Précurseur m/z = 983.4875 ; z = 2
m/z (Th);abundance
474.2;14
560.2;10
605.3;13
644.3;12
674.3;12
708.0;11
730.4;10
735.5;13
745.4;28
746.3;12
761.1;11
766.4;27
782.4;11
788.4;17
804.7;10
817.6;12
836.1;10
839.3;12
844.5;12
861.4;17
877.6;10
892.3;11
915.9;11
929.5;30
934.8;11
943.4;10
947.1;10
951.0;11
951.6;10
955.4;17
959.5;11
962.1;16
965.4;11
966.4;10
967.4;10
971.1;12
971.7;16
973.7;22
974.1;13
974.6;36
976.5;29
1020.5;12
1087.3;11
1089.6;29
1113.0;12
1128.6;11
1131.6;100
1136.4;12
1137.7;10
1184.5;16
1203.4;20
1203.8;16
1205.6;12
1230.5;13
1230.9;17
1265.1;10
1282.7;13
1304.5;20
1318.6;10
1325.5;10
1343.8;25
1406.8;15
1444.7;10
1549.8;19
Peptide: SFAEGMLVGTEVYHNLAK
Estimated confidence: firm, 99%
Modifications: none; Molecular formula: C88H136N22O27S; Theoretical neutral mass: 1964.9666 Da; Precursor error: -3.1 ppm; Explained intensity: 31%; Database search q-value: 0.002; From protein: phosphopyruvate hydratase (AB1Y20_018070, A0AB34JN10); Position in protein: 248-265; Species: Prymnesium parvum; Observed mass: 1964.960 Da
Labelled peaks: {"745.4": "y6", "844.5": "y7", "973.7": "y8", "1131.6": "y10", "1343.8": "y12", "766.4": "y14^2", "892.3": "b9", "474.2": "b5-H2O", "605.3": "b6-H2O", "817.6": "b8-H2O", "974.6": "prec-H2O^2", "746.3": "y6 M+1"}

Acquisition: Origin (species): Prymnesium parvum. The sample: strain: 12B1; material: lyophilized cell pellet; extract: tryptic peptides (urea/SDS lysate). Digestion: trypsin. Peptides were fragmented with CID and the spectra were recorded on Orbitrap Fusion. MS2 resolution: low (0.5 m/z tolerance).